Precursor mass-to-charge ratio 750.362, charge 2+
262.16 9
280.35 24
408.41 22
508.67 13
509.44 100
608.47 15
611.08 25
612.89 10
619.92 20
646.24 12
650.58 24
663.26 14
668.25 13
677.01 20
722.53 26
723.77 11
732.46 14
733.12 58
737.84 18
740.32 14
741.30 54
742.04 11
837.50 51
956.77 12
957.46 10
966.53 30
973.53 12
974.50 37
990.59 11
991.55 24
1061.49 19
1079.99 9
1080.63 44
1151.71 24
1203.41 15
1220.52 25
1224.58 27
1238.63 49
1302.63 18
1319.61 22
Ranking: {"FNSANEDNVTQVR(+6)": "99%"}
Calculated mass: 1498.7108 Da
Protein's organism: Mus musculus
Neutral mass: 1498.709 Da
Residues the ladder does not order: none
Peak annotations:
262.16 9 b2
280.35 24 y2
408.41 22 y3
508.67 13 unknown
509.44 100 y4
608.47 15 y5
611.08 25 unknown
612.89 10 unknown
619.92 20 y11^2
646.24 12 b6-NH3
650.58 24 unknown
663.26 14 b6
668.25 13 unknown
677.01 20 y12^2
722.53 26 y6
723.77 11 unknown
732.46 14 unknown
733.12 58 unknown
737.84 18 unknown
740.32 14 unknown
741.30 54 prec-H2O^2
742.04 11 unknown
837.50 51 y7
956.77 12 unknown
957.46 10 unknown
966.53 30 y8
973.53 12 b9-H2O
974.50 37 b9-NH3
990.59 11 unknown
991.55 24 b9
1061.49 19 unknown
1079.99 9 unknown
1080.63 44 y9
1151.71 24 y10
1203.41 15 unknown
1220.52 25 b11
1224.58 27 unknown
1238.63 49 y11
1302.63 18 b12-NH3
1319.61 22 b12

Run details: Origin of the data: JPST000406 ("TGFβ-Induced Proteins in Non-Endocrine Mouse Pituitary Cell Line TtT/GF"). The sample was taken from Mus musculus. Sample details: strain: TtT/GF; material: cultured cells; silac mix: vehicle (light) and SB431542 TGFβ receptor I inhibitor (heavy); fraction: fraction 4. For digestion, trypsin was used. Instrument used: LTQ Orbitrap. MS2 resolution: low (0.5 m/z tolerance).